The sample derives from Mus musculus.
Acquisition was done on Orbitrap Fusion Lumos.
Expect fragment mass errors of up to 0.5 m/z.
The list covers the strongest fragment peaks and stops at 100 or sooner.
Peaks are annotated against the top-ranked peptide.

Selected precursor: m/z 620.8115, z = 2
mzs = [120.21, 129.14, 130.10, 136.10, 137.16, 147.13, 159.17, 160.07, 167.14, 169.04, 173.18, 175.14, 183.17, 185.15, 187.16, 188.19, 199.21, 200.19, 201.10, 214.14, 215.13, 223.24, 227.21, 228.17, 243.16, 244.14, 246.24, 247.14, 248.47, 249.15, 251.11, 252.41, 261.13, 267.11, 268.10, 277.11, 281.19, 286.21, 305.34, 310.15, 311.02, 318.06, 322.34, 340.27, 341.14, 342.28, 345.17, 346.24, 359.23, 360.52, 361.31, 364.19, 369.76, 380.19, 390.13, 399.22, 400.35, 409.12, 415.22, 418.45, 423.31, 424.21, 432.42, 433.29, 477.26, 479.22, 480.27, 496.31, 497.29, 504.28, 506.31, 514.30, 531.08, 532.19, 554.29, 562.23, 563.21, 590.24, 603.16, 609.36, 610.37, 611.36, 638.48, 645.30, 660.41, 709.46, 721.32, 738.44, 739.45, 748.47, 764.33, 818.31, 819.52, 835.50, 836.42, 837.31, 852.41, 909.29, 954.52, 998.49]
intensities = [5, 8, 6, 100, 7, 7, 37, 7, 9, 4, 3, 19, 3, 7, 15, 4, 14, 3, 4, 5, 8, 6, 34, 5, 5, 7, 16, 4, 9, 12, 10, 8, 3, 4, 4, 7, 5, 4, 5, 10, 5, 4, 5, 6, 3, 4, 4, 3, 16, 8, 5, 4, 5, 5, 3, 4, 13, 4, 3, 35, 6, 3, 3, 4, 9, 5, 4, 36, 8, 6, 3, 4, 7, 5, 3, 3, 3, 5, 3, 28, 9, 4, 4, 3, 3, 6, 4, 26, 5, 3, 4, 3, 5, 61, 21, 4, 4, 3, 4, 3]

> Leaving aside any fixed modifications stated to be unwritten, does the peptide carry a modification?
Yes, this peptide has cyclisation to pyroglutamate on the N-terminus.

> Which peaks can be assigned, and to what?
mz,ion
136.10,Imm-Y
175.14,y1
215.13,a2
243.16,b2
246.24,y2
359.23,y3
418.45,y7(2+)
496.31,y4
497.29,y4 M+1
609.36,y5
610.37,y5 M+1
738.44,y6
739.45,y6 M+1
835.50,y7
836.42,y7 M+1
998.49,y8

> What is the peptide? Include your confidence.
(-17.03)-QMYPELHIAR (prob. 99%)

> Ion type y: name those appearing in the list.
y1, y2, y3, y4, y5, y6, y7 and y8.

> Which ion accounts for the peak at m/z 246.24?
Peak m/z 246.24 -> y2: the last 2 residues (AR), charge 1+.

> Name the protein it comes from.
Amyloid beta precursor like protein 1 (Aplp1, Q03157), residues 97 to 106.

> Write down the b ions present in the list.
b2.